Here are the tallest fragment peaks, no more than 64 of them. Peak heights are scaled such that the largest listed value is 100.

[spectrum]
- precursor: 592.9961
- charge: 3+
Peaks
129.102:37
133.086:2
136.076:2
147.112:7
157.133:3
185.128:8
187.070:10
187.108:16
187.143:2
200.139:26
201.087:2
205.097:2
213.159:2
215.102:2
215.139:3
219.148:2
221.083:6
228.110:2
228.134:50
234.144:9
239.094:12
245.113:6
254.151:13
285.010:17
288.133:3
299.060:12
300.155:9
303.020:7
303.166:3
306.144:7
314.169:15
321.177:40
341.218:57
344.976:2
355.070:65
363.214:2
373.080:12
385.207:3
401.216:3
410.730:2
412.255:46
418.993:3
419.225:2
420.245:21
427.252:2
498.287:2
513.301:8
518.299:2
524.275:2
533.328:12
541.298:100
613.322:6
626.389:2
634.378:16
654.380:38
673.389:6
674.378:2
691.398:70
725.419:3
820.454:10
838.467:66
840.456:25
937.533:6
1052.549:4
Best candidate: (cam)-VALAEIADVFGTLVSSK (75%)
What each peak is: 541.298 b5, 691.398 y7, 838.467 y8, 341.218 b3, 228.134 b2, 412.255 b4, 321.177 y3, 654.380 b6, 129.102 a1, 200.139 a2, 420.245 y4, 634.378 y6, 187.108 int(VS), 314.169 int(LAE), 533.328 y5, 820.454 y8-H2O, 187.070 int(AD), 234.144 y2, 300.155 int(IAD), 185.128 int(AL), 513.301 a5, 306.144 int(FGT), 147.112 y1, 937.533 y9, 673.389 y7-H2O, 725.419 b7, 215.139 int(TL), 288.133 int(FGT-H2O), 303.166 y3-H2O, 157.133 int(AL-CO), 385.207 int(ALAE), 215.102 int(DV), 201.087 int(AE), 626.389 a6, 674.378 y7-NH3, 213.159 int(LV), 205.097 int(FG), 427.252 int(LAEI), 187.143 int(TL-CO), 410.730 y8-H2O^2

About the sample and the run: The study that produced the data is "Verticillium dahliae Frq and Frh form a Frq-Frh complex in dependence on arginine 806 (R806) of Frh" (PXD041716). The sample is from Verticillium dahliae JR2. Sample details: strain: JR2; material: mycelium; medium: simulated xylem medium; time: 2 days; extract: GFP pull-down eluate. enzyme=trypsin. Which instrument? Q Exactive HF. Note that fragments of known charge are reported as if singly charged.